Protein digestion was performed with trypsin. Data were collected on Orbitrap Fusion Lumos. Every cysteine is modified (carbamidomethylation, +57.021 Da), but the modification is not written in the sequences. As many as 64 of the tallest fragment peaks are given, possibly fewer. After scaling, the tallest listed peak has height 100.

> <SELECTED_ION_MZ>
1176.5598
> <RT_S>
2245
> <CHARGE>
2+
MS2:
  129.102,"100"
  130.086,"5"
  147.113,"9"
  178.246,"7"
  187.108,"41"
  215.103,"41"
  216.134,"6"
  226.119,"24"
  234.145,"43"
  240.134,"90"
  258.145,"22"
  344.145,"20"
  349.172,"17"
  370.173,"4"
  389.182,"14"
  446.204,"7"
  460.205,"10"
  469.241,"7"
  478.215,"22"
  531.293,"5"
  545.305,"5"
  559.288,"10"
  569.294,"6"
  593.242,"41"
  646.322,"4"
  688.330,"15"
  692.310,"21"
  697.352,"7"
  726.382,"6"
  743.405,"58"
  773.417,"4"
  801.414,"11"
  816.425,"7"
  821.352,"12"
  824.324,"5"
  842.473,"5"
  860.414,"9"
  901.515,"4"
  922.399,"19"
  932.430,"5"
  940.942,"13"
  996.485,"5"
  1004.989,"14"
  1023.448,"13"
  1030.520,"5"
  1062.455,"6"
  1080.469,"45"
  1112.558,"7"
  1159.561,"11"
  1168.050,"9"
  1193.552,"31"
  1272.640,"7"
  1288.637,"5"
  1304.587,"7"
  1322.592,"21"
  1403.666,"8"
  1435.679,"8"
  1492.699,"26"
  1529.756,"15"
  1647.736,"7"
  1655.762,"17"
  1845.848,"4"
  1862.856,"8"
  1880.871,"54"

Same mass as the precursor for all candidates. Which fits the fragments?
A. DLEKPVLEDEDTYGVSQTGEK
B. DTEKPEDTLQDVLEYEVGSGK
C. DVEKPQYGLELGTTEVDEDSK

C (DVEKPQYGLELGTTEVDEDSK). Count the b and y ions that match: 1 for A, 1 for B and 26 for C.

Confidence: almost certain, 99%
What each peak is:
| m/z | ion |
|---|---|
| 129.10 | y1-H2O |
| 240.13 | internal-EK-H2O |
| 1880.87 | y17 |
| 1080.47 | y10 |
| 234.15 | y2 |
| 593.24 | y5 |
| 187.11 | a2 |
| 215.10 | b2 |
| 1193.55 | y11 |
| 1492.70 | y14 |
| 226.12 | internal-PQ |
| 258.15 | internal-EK |
| 478.22 | y4 |
| 1322.59 | y12 |
| 692.31 | y6 |
| 344.15 | b3 |
| 922.40 | y8 |
| 1655.76 | y15 |
| 349.17 | y3 |
| 688.33 | internal-PQYGLE |
| 389.18 | internal-PQY |
| 1004.99 | y18^2+ |
| 1023.45 | y9 |
| 940.94 | y17^2+ |
| 821.35 | y7 |
| 1159.56 | b10 |
| 559.29 | internal-PQYGL |
| 460.21 | y4-H2O |
| 1168.05 | precursor-NH3^2+ |
| 860.41 | b7 |
| 147.11 | y1 |
| 1862.86 | y17-H2O |
| 1435.68 | y13 |
| 1304.59 | y12-H2O |
| 446.20 | internal-PQYG |
| 697.35 | b6 |
| 1272.64 | b11 |
| 569.29 | b5 |
| 216.13 | y2-H2O |
| 1062.46 | y10-H2O |
| 1030.52 | b9 |
| 130.09 | y1-NH3 |
| 932.43 | y17-NH3^2+ |
Probably co-isolated: SGAAFENM[Oxidation]PQEADFVPTGNVQK (2+), giving y5 545.31, y7 743.41, b8 824.32, y8 842.47, y14 1529.76